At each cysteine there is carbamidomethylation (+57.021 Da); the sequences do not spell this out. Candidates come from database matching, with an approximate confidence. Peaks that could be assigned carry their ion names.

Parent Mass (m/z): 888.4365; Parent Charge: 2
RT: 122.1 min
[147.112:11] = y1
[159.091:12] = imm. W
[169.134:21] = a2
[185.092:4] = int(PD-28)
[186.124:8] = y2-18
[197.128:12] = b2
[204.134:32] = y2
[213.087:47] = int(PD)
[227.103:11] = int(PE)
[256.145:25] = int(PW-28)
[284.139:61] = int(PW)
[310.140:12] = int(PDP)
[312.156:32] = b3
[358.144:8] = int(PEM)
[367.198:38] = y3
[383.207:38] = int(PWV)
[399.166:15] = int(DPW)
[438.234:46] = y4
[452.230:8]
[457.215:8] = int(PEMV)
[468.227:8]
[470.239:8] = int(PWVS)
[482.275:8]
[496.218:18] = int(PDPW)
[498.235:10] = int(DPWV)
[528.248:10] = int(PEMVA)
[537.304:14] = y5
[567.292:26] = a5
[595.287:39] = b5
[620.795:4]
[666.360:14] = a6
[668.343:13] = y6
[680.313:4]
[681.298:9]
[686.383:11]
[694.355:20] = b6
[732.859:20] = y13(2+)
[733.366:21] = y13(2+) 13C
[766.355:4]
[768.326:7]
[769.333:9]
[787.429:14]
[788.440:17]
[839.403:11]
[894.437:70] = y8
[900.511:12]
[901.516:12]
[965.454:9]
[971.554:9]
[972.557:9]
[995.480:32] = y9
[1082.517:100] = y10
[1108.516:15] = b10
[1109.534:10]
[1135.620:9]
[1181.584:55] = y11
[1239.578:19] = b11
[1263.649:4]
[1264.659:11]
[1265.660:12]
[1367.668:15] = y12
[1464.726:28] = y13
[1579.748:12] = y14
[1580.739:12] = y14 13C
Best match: VPDPWVSTPEMVAYGK, 99%
Precursor error: -0.9 ppm
Protein's organism: Bdellovibrio bacteriovorus
Order not shown by the fragments: V1-P2, P9-E10

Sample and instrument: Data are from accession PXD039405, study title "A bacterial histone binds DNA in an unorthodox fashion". Sample details: organism: Bdellovibrio bacteriovorus; material: cells; extract: whole cell extract; method: Q Exactive, HCD, 120 min gradient. The digest was prepared with trypsin. Fragmented using HCD.